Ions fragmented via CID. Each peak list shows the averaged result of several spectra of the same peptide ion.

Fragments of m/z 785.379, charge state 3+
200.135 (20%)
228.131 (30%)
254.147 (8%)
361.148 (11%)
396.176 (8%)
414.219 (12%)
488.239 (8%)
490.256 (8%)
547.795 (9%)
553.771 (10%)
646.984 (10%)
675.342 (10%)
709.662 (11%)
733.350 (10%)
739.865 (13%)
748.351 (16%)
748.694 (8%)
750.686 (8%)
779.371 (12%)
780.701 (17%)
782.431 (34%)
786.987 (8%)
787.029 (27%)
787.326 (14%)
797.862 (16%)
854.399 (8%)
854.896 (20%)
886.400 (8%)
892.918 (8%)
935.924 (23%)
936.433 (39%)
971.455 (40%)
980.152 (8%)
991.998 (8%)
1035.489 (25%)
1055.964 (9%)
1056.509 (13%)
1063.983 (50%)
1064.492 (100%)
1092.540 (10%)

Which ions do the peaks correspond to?
  414.22 y7++
  1092.54 y9
  733.35 y12++
  797.86 y13++
  854.40 y14++
  935.92 y15++
  971.46 y16++
  1035.49 y17++
  1063.98 y18++
  709.66 y18+++
  228.13 b2
  892.92 b16++
  396.18 b4-NH3
  200.14 a2
  779.37 prec-H2O+++
  936.43 y15++ 13C
  1064.49 y18++ 13C

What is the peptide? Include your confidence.
NLGQAYLEMNQHQSAVEFFK
Assignment confidence: 99%